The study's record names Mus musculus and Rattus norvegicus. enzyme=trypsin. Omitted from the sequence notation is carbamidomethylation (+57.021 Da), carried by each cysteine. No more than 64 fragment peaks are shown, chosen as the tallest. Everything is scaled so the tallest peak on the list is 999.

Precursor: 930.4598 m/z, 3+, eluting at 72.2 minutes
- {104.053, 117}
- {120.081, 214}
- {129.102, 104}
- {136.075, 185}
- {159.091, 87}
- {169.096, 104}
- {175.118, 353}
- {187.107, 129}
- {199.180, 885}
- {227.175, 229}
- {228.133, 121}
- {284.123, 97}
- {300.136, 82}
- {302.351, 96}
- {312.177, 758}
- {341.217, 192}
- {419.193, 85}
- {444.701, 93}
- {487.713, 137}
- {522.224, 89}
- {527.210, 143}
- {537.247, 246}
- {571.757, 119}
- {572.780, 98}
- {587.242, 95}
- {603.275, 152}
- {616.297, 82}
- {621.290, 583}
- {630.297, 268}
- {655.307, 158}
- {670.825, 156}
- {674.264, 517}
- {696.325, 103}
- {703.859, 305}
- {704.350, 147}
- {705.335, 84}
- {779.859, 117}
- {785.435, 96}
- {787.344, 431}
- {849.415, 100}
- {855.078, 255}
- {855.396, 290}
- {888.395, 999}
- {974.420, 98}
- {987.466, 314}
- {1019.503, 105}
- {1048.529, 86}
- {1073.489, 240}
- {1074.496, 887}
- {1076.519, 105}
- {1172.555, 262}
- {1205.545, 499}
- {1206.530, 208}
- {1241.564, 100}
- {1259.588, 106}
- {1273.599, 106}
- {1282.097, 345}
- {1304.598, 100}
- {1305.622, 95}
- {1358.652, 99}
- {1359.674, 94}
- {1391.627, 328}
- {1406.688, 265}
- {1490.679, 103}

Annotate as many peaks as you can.
y7 = 888.40, y9 = 1074.50, a2 = 199.18, y2 = 312.18, y5 = 674.26, y10 = 1205.55, y6 = 787.34, y1 = 175.12, y23^2+ = 1282.10, y12 = 1391.63, y8 = 987.47, b2 = 227.18, imm(F) = 120.08, y10 M+1 = 1206.53, PADNEK internal = 655.31, y10^2+ = 603.28, PADNE internal = 527.21, VS internal = 187.11, imm(M) = 104.05, y23-NH3^2+ = 1273.60, PA internal = 169.10, y12^2+ = 696.33, y11 = 1304.60, PAD internal = 284.12, y4 = 587.24, y11 M+1 = 1305.62, y7^2+ = 444.70, GFDV internal = 419.19

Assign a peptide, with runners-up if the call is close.
LIPADNEKGFDVVSVMSVTLSCDHR
Confidence: 0.99

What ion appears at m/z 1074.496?
That peak, m/z 1074.496, is y9: the last 9 residues (SVTLSCDHR), charge 1+.

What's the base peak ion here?
m/z: 888.395 | Ion: y7 | Description: the last 7 residues (TLSCDHR), charge 1+

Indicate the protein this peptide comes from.
Dlat protein (Dlat, Q99LL2, Mus musculus), residues 72 to 96.